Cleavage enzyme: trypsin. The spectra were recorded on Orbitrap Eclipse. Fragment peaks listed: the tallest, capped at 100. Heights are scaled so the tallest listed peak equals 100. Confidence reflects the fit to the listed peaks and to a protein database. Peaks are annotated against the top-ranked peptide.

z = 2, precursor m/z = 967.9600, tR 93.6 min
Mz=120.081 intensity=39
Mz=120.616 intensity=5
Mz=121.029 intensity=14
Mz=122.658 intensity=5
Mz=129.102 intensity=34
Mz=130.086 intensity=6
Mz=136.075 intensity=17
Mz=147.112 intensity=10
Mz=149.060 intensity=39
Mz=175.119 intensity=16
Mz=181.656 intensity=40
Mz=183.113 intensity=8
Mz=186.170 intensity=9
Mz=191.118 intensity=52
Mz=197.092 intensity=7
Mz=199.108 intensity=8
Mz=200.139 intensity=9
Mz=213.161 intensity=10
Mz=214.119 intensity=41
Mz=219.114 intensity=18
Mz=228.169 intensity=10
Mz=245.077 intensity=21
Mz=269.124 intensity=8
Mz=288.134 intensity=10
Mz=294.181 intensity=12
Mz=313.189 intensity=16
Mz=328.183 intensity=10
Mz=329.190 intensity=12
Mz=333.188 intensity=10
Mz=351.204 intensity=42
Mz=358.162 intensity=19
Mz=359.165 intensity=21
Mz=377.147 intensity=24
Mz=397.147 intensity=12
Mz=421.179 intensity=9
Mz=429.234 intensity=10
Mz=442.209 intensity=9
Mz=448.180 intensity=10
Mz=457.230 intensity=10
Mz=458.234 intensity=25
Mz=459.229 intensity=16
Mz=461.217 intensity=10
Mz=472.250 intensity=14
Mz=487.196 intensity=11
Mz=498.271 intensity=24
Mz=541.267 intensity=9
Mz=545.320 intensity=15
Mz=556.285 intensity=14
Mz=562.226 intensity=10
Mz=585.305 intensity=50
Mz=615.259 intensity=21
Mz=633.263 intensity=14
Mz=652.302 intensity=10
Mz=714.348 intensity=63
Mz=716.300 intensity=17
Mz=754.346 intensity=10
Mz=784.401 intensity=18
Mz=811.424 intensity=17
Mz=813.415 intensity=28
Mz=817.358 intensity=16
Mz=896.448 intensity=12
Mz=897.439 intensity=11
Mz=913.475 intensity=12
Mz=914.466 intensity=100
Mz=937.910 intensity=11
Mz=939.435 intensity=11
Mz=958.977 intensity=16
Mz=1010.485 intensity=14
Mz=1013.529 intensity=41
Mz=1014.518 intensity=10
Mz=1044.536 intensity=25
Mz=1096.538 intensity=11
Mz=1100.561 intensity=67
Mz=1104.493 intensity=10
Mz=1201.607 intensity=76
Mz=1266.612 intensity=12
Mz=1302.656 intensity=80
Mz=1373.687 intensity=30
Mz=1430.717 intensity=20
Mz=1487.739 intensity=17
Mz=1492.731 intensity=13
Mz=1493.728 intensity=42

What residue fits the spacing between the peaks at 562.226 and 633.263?
The observed gap, 71.037, agrees with the residue mass of alanine (A), 71.037.

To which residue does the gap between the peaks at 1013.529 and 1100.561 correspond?
The distance between the peaks is 87.032, which fits the residue mass of serine (S), 87.032.

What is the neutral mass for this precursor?
That works out to 1933.905 Da: (m/z − 1.00728) × 2.

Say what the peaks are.
914.466 y8 | 1302.656 y12 | 1201.607 y11 | 1100.561 y10 | 714.348 y6 | 191.118 a2 | 585.305 y5 | 351.204 y3 | 1013.529 y9 | 120.081 Imm-F | 129.102 y1-H2O | 1373.687 y13 | 813.415 y7 | 377.147 int(FGGD) | 498.271 y4 | 615.259 b8-H2O | 1430.717 y14 | 219.114 b2 | 716.300 b9-H2O | 1487.739 y15 | 817.358 b10-H2O | 633.263 b8 | 294.181 y2 | 896.448 y8-H2O | 487.196 b6-H2O | 897.439 y8-NH3 | 1104.493 b13-H2O | 562.226 b7 | 429.234 int(VTVE) | 147.112 y1 | 448.180 b5 | 130.086 y1-NH3

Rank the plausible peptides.
AFGGDGGATTSVTVESFGFK (99%)
Further peaks fit a co-eluting peptide: VNVKPQVDLWTFGDTGR, charge 2, m/z 966.50; its peaks: 175.119 y1 | 214.119 b2 | 313.189 b3 | 333.188 y3 | 652.302 y6 | 939.435 y8 | 1266.612 y11